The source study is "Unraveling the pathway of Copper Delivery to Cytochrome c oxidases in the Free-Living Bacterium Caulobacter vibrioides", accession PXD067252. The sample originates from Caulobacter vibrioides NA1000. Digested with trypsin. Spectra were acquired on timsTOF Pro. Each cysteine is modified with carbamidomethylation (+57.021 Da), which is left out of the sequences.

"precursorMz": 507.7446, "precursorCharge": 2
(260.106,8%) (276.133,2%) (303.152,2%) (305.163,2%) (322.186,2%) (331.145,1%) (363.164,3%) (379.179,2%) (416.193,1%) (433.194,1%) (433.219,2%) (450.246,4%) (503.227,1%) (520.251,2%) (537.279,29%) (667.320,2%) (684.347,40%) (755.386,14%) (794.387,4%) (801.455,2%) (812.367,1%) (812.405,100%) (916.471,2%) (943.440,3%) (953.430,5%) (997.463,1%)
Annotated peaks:
m/z 322.186: y(2)
m/z 450.246: y(3)
m/z 537.279: y(4)
m/z 684.347: y(5)
m/z 755.386: y(6)
m/z 812.405: y(7)
m/z 943.440: y(8)
m/z 260.106: b(3)
m/z 331.145: b(4)
m/z 305.163: y(2)-NH3
m/z 433.219: y(3)-NH3
m/z 520.251: y(4)-NH3
m/z 667.320: y(5)-NH3
m/z 794.387: y(7)-H2O
m/z 276.133: int QF
m/z 363.164: int FSQ
Top candidate: AMGAFSQFR
Est. probability: 0.99
PTMs: none
Intensity explained: 92%
Bond coverage: 7 of 8
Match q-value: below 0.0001
From protein: Efflux pump membrane transporter (acrB2, A0A0H3C4R5)
Protein's organism: Caulobacter vibrioides